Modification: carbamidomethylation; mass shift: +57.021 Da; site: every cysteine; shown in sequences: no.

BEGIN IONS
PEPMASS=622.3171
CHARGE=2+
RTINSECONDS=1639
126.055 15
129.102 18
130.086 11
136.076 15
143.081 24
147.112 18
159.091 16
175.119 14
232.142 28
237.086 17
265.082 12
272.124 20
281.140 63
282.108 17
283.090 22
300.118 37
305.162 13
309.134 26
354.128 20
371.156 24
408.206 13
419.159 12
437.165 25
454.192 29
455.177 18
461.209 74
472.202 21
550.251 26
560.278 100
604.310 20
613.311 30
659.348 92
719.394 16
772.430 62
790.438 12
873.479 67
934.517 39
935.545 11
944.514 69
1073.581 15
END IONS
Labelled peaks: y1 +R = 175.12 | y2 +G = 232.14 | y5 +GGD = 461.21 | y6 +V = 560.28 | y7 +V = 659.35 | y8 +L = 772.43 | y9 +T = 873.48 | y10 +A = 944.51 | b2 +(ac)-QE = 300.12 | b3 +A = 371.16 | b4 +T = 472.20 | b2-H2O = 282.11 | b2-NH3 = 283.09 | b3-NH3 = 354.13 | b4-H2O = 454.19 | b4-NH3 = 455.18 | a1 = 143.08 | a2 = 272.12 | precursor-H2O++ = 613.31
Top candidate: (ac)-QEATLVVGGDGR (99%)
Modifications: acetylation on the N-terminus
Formula: C51H86N16O20
Backbone bonds with an ion: 8 of 11
Protein: Phosphoglucomutase-1 (PGM1, P36871)
Organism: Homo sapiens
Neutral mass: 1242.620 Da
Order not shown by the fragments: Q1-E2, G8-D10

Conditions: The sample was sourced from Homo sapiens. Peptides were generated by digestion with trypsin. The peptide ions were fragmented by HCD.